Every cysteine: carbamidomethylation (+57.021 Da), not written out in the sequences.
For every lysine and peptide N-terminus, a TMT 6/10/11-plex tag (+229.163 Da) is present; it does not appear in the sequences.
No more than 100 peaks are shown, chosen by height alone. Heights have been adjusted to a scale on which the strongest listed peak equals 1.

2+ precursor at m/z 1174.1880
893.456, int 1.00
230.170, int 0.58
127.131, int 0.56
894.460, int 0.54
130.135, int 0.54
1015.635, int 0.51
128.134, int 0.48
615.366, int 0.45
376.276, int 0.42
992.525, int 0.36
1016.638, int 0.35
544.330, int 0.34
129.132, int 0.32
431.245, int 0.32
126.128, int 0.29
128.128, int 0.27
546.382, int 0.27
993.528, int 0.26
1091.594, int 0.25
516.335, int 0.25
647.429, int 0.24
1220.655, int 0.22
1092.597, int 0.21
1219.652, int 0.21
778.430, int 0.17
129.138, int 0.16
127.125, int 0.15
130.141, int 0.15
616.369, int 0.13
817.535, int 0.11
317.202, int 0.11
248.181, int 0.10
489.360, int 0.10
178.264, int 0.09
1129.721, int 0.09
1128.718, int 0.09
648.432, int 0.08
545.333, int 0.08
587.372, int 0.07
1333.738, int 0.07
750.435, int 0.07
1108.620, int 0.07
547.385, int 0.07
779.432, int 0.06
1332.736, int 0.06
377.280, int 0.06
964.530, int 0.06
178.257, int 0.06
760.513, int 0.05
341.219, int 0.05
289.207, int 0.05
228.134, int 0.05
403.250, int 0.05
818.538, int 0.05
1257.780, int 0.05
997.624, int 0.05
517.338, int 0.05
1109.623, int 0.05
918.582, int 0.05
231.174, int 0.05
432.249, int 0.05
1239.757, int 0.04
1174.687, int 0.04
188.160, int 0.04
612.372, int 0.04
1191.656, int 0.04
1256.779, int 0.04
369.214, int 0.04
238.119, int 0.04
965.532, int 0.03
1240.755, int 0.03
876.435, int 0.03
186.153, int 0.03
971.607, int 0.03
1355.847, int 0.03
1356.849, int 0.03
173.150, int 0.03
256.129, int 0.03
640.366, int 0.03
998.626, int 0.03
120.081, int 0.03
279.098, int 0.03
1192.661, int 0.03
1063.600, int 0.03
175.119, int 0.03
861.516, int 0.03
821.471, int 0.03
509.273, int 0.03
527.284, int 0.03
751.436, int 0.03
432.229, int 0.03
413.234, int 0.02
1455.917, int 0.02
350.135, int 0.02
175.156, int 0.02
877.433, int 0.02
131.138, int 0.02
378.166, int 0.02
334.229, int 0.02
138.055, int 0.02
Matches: {"SNLAYDVVQLPTGLTGIK": "weak, 50%", "SNIAYDVVQLPTGLTGIK": "weak, 50%"}
These differ only by I and L, which have the same mass.
Measured neutral mass: 2346.361 Da
Peak identities, assuming the first: 893.456 = b6 | 230.170 = tag ion | 127.131 = reporter | 894.460 = b6 13C | 130.135 = reporter | 1015.635 = y8 | 128.134 = reporter | 615.366 = b4 | 376.276 = y1 | 992.525 = b7 | 1016.638 = y8 13C | 544.330 = b3 | 129.132 = reporter | 431.245 = b2 | 126.128 = reporter | 128.128 = reporter | 546.382 = y3 | 993.528 = b7 13C | 1091.594 = b8 | 516.335 = a3 | 647.429 = y4 | 1220.655 = b9 13C | 1092.597 = b8 13C | 1219.652 = b9 | 778.430 = b5 | 129.138 = reporter | 127.125 = reporter | 130.141 = reporter | 616.369 = b4 13C | 817.535 = y6 | 317.202 = b1 | 489.360 = y2 | 1129.721 = y9 13C | 1128.718 = y9 | 648.432 = y4 13C | 545.333 = b3 13C | 587.372 = a4 | 1333.738 = b10 13C | 750.435 = a5 | 547.385 = y3 13C | 779.432 = b5 13C | 1332.736 = b10 | 377.280 = y1 13C | 964.530 = a7 | 760.513 = y5 | 341.219 = int(VQL) | 289.207 = a1 | 228.134 = int(NL) | 403.250 = a2 | 818.538 = y6 13C | 1257.780 = y10 13C | 997.624 = y8-H2O | 517.338 = a3 13C | 918.582 = y7 | 231.174 = tag ion 13C | 432.249 = b2 13C | 1239.757 = y10-NH3 | 1191.656 = a9 | 1256.779 = y10 | 369.214 = int(LPTG) | 238.119 = int(PTG-H2O) | 965.532 = a7 13C | 1240.755 = y10-NH3 13C | 876.435 = b6-NH3 | 1355.847 = y11 | 1356.849 = y11 13C | 256.129 = int(PTG) | 998.626 = y8-H2O 13C | 279.098 = int(YD) | 1192.661 = a9 13C | 1063.600 = a8 | 527.284 = int(PTGLTG) | 751.436 = a5 13C | 413.234 = b2-H2O | 350.135 = int(AYD) | 877.433 = b6-NH3 13C | 131.138 = reporter | 378.166 = int(YDV)

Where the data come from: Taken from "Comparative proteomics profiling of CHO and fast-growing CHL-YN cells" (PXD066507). Sampled organism(s): Cricetulus griseus. Conditions of this sample: tmt channels: CHO-K1-IgG cells, CHL-YN-IgG cells, lung tissue (triplicates); fraction: 12. The digesting enzyme was trypsin. These are HCD spectra acquired on Orbitrap Fusion Lumos.